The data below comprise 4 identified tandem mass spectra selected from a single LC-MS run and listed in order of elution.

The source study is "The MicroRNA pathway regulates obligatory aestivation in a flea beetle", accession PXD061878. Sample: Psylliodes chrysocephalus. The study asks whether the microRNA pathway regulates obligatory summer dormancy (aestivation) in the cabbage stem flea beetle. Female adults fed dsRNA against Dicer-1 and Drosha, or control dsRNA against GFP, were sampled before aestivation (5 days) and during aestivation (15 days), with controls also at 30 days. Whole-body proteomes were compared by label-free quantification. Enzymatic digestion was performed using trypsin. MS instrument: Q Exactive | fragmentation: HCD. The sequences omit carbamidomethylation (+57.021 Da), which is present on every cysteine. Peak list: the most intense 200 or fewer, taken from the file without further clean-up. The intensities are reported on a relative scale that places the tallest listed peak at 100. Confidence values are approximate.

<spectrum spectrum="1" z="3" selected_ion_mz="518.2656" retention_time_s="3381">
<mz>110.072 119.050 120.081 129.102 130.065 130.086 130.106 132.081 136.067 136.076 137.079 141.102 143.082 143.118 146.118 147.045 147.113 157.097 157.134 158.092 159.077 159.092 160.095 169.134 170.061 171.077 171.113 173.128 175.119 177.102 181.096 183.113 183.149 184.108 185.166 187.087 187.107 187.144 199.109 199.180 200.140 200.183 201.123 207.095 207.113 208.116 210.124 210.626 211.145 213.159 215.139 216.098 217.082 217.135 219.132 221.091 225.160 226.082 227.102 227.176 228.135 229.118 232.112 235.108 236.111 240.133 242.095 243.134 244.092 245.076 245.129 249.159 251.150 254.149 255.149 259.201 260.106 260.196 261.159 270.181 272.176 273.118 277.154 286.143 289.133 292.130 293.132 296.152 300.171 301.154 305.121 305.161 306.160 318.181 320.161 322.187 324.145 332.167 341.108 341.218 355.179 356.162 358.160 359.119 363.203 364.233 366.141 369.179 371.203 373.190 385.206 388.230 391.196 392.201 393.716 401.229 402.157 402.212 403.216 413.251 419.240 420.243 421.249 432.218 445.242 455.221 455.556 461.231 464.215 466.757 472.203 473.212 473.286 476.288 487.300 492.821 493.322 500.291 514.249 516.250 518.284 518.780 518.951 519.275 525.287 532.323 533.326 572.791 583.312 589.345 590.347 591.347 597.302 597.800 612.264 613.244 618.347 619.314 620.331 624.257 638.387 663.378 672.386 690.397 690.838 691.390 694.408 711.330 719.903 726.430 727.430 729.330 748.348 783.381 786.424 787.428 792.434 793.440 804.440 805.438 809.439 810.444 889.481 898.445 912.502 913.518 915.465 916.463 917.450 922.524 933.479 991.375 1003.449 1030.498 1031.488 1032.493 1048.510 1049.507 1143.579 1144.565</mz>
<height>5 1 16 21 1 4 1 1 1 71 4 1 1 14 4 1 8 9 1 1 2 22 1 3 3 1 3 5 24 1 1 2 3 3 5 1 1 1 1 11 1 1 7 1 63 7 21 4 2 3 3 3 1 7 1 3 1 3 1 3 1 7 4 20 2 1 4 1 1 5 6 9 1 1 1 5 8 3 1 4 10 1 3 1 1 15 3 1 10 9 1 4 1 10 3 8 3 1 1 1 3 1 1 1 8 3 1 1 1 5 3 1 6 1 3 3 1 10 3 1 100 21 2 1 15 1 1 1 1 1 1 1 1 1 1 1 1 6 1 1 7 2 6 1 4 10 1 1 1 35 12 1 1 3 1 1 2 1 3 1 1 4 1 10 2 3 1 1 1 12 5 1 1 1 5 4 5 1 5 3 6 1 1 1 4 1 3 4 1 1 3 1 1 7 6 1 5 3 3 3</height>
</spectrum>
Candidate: AYGVLDENTGIPFR selected as M+1 99%
Mods: none | Residues the ladder does not order: A1-Y2
Fragment ions: Imm-F = 120.081, internal-GV-CO = 129.102, internal-GV-CO M+1 = 130.106, Imm-Y = 136.076, Imm-Y M+1 = 137.079, internal-GI-CO = 143.118, internal-GV = 157.097, y1-NH3 = 158.092, internal-TG = 159.077, internal-GI = 171.113, y1 = 175.119, internal-IP-CO = 183.149, internal-VL-CO = 185.166, internal-LD-CO = 201.123, a2 = 207.113, a2 M+1 = 208.116, y3++ = 210.124, y3++ M+1 = 210.626, internal-IP = 211.145, internal-VL = 213.159, internal-NT = 216.098, internal-DE-CO = 217.082, internal-PF-CO = 217.135, internal-YG = 221.091, internal-EN-H2O = 226.082, internal-LD = 229.118, b2 = 235.108, b2 M+1 = 236.111, internal-EN = 244.092, internal-DE = 245.076, internal-PF = 245.129, internal-GVL = 270.181, internal-NTG = 273.118, b3 = 292.130, b3 M+1 = 293.132, y2-NH3 = 305.161, internal-YGV = 320.161, y2 = 322.187, internal-DEN-H2O = 341.108, internal-LDE = 358.160, internal-DEN = 359.119, a4 = 363.203, b4-H2O = 373.190, internal-GVLD = 385.206, b4 = 391.196, b4 M+1 = 392.201, y7-H2O++ = 393.716, y3-H2O = 401.229, y3-NH3 = 402.212, y3-NH3 M+1 = 403.216, y3 = 419.240, y3 M+1 = 420.243, y3 M+2 = 421.249, internal-LDEN = 472.203, y4 = 532.323, y4 M+1 = 533.326, y10-NH3++ = 572.791, y5 = 589.345, y5 M+1 = 590.347, y5 M+2 = 591.347, b6 = 619.314, y6-H2O = 672.386, y6 = 690.397, b7 = 748.348, y7-H2O = 786.424, y7-H2O M+1 = 787.428, y7 = 804.440, y7 M+1 = 805.438, y8-H2O = 915.465, y8-H2O M+1 = 916.463, y8 = 933.479, y9-H2O = 1030.498, y9-NH3 = 1031.488, y9-NH3 M+1 = 1032.493, y9 = 1048.510, y9 M+1 = 1049.507, y10-H2O = 1143.579, y10-NH3 = 1144.565

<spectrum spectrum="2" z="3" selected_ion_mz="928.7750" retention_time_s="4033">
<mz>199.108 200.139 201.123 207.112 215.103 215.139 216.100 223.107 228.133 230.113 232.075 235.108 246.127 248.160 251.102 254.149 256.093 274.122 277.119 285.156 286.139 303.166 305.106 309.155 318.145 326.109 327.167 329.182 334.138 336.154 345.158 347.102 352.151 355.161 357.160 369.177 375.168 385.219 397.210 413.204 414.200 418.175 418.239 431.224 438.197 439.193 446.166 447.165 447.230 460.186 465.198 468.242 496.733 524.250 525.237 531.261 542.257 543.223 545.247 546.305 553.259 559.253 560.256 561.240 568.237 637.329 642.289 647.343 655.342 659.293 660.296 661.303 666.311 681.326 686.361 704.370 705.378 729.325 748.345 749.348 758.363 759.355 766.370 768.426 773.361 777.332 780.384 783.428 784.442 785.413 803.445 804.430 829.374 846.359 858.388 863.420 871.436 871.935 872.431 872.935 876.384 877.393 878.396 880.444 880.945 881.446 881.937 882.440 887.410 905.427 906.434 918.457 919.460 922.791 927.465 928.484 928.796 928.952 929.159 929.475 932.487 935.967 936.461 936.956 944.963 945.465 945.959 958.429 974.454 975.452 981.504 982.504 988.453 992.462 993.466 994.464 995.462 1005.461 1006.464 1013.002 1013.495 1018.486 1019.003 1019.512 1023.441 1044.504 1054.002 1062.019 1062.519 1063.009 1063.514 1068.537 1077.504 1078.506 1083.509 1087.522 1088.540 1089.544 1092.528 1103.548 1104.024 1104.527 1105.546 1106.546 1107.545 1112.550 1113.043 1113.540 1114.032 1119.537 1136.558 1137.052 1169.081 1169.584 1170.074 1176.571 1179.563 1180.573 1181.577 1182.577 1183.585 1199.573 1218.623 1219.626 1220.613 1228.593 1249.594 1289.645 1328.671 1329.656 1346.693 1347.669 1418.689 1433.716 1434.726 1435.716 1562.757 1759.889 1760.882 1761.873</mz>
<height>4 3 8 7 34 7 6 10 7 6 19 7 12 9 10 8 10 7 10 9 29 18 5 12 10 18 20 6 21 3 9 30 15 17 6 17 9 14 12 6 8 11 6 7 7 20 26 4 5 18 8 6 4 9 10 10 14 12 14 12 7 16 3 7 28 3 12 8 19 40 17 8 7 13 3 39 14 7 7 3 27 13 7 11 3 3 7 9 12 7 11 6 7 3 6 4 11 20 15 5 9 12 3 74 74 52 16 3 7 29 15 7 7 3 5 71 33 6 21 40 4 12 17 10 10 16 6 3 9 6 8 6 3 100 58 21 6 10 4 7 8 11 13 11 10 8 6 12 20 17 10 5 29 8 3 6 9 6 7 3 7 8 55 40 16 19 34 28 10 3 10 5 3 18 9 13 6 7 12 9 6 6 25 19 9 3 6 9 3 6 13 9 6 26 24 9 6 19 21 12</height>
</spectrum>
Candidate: VDACLTSFEPTQSQLISFVNCHTK selected as M+2 99%
Mods: only the fixed ones | Residues the ladder does not order: V1-D2, P10-Q12, T23-K24
Fragment ions: internal-PT = 199.108, internal-IS = 201.123, internal-SF-CO = 207.112, b2 = 215.103, internal-LT = 215.139, internal-TQ = 230.113, internal-AC = 232.075, internal-SF = 235.108, internal-CL-CO = 246.127, y2 = 248.160, internal-CL = 274.122, internal-FE = 277.119, b3 = 286.139, internal-PTQ-H2O = 309.155, internal-TSF-H2O = 318.145, internal-PTQ = 327.167, internal-SQL = 329.182, internal-TSF = 336.154, internal-ACL = 345.158, internal-DAC = 347.102, internal-CLT-H2O = 357.160, internal-CLT = 375.168, y3 = 385.219, internal-PTQS = 414.200, a4 = 418.175, b4 = 446.166, b4 M+1 = 447.165, internal-DACL = 460.186, internal-TSFE = 465.198, y8++ = 496.733, a5 = 531.261, internal-PTQSQ = 542.257, y4 = 545.247, b5 = 559.253, b5 M+1 = 560.256, b6-H2O = 642.289, internal-PTQSQL = 655.342, y5 = 659.293, y5 M+1 = 660.296, y5 M+2 = 661.303, b7-H2O = 729.325, y6 = 758.363, y15-H2O++ = 871.436, y15-NH3++ = 871.935, y15-NH3++ M+1 = 872.431, y15-NH3++ M+2 = 872.935, b8-H2O = 876.384, b8-H2O M+1 = 877.393, b8-H2O M+2 = 878.396, y15++ = 880.444, y15++ M+1 = 880.945, y15++ M+2 = 881.446, y7-H2O = 887.410, y7 = 905.427, y7 M+1 = 906.434, y16-H2O++ = 935.967, y16-NH3++ = 936.461, y16-NH3++ M+1 = 936.956, y16++ = 944.963, y16++ M+1 = 945.465, y16++ M+2 = 945.959, y8-H2O = 974.454, y8-H2O M+1 = 975.452, y8 = 992.462, y8 M+1 = 993.466, y8 M+2 = 994.464, y8 M+3 = 995.462, y17++ = 1018.486, b9 = 1023.441, y18++ = 1062.019, y18++ M+1 = 1062.519, y9-H2O = 1087.522, y19-NH3++ = 1104.024, y19-NH3++ M+1 = 1104.527, y9 = 1105.546, y9 M+1 = 1106.546, y9 M+2 = 1107.545, y19++ = 1112.550, y19++ M+1 = 1113.043, y19++ M+2 = 1113.540, y19++ M+3 = 1114.032, y20++ = 1169.081, y20++ M+1 = 1169.584, y10 = 1218.623, y10 M+1 = 1219.626, y11-H2O = 1328.671, y11-NH3 = 1329.656, y11 = 1346.693, y12 = 1433.716, y12 M+1 = 1434.726, y15 = 1759.889, y15 M+1 = 1760.882, y15 M+2 = 1761.873

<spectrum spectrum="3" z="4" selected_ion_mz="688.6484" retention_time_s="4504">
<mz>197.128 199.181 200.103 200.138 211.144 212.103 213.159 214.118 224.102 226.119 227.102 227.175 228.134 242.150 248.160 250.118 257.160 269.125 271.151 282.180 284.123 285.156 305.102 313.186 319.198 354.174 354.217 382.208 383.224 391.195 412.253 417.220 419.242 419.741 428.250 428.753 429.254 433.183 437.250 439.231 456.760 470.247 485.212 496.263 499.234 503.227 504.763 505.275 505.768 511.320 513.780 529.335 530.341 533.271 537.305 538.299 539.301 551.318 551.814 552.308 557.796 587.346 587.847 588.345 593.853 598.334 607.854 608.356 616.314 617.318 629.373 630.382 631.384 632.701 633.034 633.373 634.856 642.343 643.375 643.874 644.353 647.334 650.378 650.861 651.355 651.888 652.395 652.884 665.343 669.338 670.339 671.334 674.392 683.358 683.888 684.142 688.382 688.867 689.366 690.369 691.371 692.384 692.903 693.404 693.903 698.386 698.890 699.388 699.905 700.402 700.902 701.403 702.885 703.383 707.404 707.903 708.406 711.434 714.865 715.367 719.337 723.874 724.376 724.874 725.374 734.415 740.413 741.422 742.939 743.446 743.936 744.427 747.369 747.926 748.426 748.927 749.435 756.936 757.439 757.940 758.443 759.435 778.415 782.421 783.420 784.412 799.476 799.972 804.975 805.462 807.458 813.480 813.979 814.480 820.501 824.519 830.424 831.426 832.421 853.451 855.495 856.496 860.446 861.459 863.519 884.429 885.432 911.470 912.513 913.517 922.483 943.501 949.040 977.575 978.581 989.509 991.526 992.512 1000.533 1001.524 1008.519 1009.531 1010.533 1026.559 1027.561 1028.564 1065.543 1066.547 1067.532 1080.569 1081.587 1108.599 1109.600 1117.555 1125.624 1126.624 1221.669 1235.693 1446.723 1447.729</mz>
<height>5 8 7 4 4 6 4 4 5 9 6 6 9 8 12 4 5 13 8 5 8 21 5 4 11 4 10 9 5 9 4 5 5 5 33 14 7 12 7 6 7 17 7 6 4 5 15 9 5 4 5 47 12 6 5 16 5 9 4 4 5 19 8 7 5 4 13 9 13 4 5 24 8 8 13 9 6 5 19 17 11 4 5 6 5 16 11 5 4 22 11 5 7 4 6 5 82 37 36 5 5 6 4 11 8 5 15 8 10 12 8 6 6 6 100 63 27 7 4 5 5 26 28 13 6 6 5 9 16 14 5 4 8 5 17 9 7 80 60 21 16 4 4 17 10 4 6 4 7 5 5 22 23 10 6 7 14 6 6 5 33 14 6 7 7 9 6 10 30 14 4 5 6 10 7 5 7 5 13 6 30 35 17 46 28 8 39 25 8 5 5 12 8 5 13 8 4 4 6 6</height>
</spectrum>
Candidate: NRAQKLLNYLAQVLVNGPQTPLATK selected as M+1 99%
Mods: none | Residues the ladder does not order: N1-R2, A3-Q4, N8-Y9, P18-Q19, P21-L22, T24-K25
Fragment ions: internal-LL-CO = 199.181, internal-AQ = 200.103, internal-LN-CO = 200.138, internal-PL = 211.144, internal-VL = 213.159, internal-VN = 214.118, internal-PQ = 226.119, internal-LL = 227.175, internal-LN = 228.134, y2 = 248.160, internal-QK = 257.160, internal-NGP = 269.125, b2 = 271.151, internal-PLA = 282.180, internal-LAQ = 313.186, y3 = 319.198, internal-LNY = 391.195, internal-LAQV = 412.253, y8-H2O++ = 419.242, y8-H2O++ M+1 = 419.741, y8++ = 428.250, y8++ M+1 = 428.753, y8++ M+2 = 429.254, y9++ = 456.760, b4 = 470.247, y10-NH3++ = 505.275, y5-H2O = 511.320, y10++ = 513.780, y5 = 529.335, y5 M+1 = 530.341, internal-PQTPL = 537.305, b9++ = 551.318, b5 = 598.334, b10++ = 607.854, b10++ M+1 = 608.356, y6 = 630.382, y6 M+1 = 631.384, b17+++ = 632.701, b17+++ M+1 = 633.034, b17+++ M+2 = 633.373, b11-NH3++ = 634.856, b11++ = 643.375, b11++ M+1 = 643.874, prec-H2O++++ = 683.888, prec-NH3++++ = 684.142, b12-NH3++ = 698.890, b12-NH3++ M+1 = 699.388, b12++ = 707.404, b12++ M+1 = 707.903, b12++ M+2 = 708.406, b6 = 711.434, b20+++ = 741.422, b13-H2O++ = 747.926, b13-NH3++ = 748.426, b13-NH3++ M+1 = 748.927, b13-NH3++ M+2 = 749.435, b13++ = 756.936, b13++ M+1 = 757.439, b13++ M+2 = 757.940, b13++ M+3 = 758.443, b14-NH3++ = 804.975, b14++ = 813.480, b14++ M+1 = 813.979, b14++ M+2 = 814.480, b7 = 824.519, y8 = 855.495, y8 M+1 = 856.496, y9 = 912.513, y9 M+1 = 913.517, y10-NH3 = 1009.531, y10-NH3 M+1 = 1010.533, y10 = 1026.559, y10 M+1 = 1027.561, y10 M+2 = 1028.564, y11-NH3 = 1108.599, y11-NH3 M+1 = 1109.600, y11 = 1125.624, y11 M+1 = 1126.624, y12-NH3 = 1221.669

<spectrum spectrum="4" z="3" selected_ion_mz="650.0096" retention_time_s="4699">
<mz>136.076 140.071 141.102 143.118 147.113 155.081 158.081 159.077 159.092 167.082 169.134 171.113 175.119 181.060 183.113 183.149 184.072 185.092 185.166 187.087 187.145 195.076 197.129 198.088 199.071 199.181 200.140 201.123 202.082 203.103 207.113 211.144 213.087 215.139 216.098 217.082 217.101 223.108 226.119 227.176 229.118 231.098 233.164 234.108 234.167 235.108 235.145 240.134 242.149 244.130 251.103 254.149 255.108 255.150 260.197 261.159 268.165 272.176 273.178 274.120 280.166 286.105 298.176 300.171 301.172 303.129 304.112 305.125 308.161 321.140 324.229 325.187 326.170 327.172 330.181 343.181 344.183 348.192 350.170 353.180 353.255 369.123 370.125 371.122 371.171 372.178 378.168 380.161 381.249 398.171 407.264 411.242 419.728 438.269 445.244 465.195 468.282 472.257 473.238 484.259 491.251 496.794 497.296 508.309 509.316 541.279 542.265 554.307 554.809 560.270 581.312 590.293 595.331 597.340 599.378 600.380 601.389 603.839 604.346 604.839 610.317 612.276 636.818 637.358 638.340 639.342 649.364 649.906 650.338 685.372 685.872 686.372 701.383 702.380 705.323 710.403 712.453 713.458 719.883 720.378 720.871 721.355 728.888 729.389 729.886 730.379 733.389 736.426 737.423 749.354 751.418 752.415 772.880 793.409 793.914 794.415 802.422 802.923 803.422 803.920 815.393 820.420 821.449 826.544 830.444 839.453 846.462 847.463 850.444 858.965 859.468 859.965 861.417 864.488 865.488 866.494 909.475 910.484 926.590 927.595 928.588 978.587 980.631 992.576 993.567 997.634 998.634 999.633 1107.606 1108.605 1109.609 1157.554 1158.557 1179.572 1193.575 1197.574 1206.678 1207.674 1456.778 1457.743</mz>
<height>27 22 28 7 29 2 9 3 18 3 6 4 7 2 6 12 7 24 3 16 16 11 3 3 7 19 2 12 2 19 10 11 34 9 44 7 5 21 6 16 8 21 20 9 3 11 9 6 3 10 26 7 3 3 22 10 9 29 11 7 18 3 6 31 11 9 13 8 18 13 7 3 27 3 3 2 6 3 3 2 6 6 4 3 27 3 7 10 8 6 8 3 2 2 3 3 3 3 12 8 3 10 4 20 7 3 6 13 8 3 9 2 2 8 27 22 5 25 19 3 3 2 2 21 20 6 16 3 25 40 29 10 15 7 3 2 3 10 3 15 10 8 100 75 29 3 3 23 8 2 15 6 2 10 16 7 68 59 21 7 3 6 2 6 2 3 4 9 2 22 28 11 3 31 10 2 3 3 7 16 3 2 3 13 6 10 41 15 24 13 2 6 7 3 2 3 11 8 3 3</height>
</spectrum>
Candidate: ETLFSYVDKQVETFLK selected as M+1 99%
Mods: none | Residues the ladder does not order: E1-T2
Fragment ions: Imm-Y = 136.076, y1 = 147.113, internal-TL-CO = 187.145, internal-TL-H2O = 197.129, internal-VE-CO = 201.123, a2 = 203.103, internal-FS-CO = 207.113, b2-H2O = 213.087, internal-TL = 215.139, internal-SY-CO = 223.108, internal-VE = 229.118, b2 = 231.098, internal-LF-CO = 233.164, internal-LF-CO M+1 = 234.167, internal-FS = 235.108, internal-DK = 244.130, internal-SY = 251.103, y2 = 260.197, internal-LF = 261.159, b3-H2O = 326.170, b3-H2O M+1 = 327.172, internal-LFS-H2O = 330.181, b3 = 344.183, internal-LFS = 348.192, internal-SYV = 350.170, internal-YVD = 378.168, internal-FSY-H2O = 380.161, internal-FSY = 398.171, y3 = 407.264, b4-H2O = 473.238, b4 = 491.251, y8++ = 496.794, y8++ M+1 = 497.296, y4 = 508.309, y4 M+1 = 509.316, b9++ = 542.265, y9++ = 554.307, y9++ M+1 = 554.809, b5-H2O = 560.270, y10-NH3++ = 595.331, y10++ = 603.839, y10++ M+1 = 604.346, y5 = 637.358, y11++ = 685.372, y11++ M+1 = 685.872, y11++ M+2 = 686.372, y12-H2O++ = 719.883, y12-NH3++ = 720.378, y12++ = 728.888, y12++ M+1 = 729.389, y12++ M+2 = 729.886, y6 = 736.426, y6 M+1 = 737.423, y13-H2O++ = 793.409, y13-NH3++ = 793.914, y13-NH3++ M+1 = 794.415, y13++ = 802.422, y13++ M+1 = 802.923, y13++ M+2 = 803.422, y13++ M+3 = 803.920, y7-NH3 = 847.463, y14-NH3++ = 850.444, y14++ = 858.965, y14++ M+1 = 859.468, y14++ M+2 = 859.965, y7 = 864.488, y7 M+1 = 865.488, y7 M+2 = 866.494, y8 = 992.576, y9 = 1107.606, y9 M+1 = 1108.605, y9 M+2 = 1109.609, b10-H2O = 1193.575, y10 = 1206.678, y10 M+1 = 1207.674, y12 = 1456.778